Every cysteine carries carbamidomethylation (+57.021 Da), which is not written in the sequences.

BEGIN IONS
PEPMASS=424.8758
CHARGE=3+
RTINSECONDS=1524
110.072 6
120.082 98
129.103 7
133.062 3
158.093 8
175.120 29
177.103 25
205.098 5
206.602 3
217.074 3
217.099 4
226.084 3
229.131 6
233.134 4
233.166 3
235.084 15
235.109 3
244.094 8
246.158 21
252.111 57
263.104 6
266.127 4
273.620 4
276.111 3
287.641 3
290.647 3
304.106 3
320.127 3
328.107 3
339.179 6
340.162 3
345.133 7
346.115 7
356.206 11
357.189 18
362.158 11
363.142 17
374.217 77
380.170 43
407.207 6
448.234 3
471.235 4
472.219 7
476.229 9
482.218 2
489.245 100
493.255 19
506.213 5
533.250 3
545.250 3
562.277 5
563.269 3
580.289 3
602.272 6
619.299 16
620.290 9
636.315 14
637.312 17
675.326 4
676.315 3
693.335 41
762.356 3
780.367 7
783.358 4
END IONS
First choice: NHQLSGFDQAR
ID confidence: almost certain
Modified residues: none
Molecular formula: C53H81N19O18
Precursor error: +3.8 ppm
Species: Homo sapiens
Measured neutral mass: 1271.606 Da
Residues whose order the peaks leave open: N1-H2
Labelled peaks:
  110.072 imm H
  120.082 imm F
  158.093 y1-NH3
  175.120 y1
  177.103 GF-CO internal
  205.098 GF internal
  229.131 y2-NH3
  235.084 b2-NH3
  235.109 FD-CO internal
  244.094 DQ internal
  246.158 y2
  252.111 b2
  263.104 FD internal
  266.127 HQ internal
  290.647 b5^2
  320.127 GFD internal
  356.206 y3-H2O
  357.189 y3-NH3
  362.158 b3-H2O
  363.142 b3-NH3
  374.217 y3
  380.170 b3
  471.235 y4-H2O
  472.219 y4-NH3
  476.229 b4-NH3
  489.245 y4
  493.255 b4
  562.277 b5-H2O
  580.289 b5
  619.299 b6-H2O
  636.315 y5
  637.312 b6
  675.326 y6-H2O
  676.315 y6-NH3
  693.335 y6
  762.356 y7-H2O
  780.367 y7

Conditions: Species sampled: Homo sapiens. Spectra were acquired by HCD fragmentation.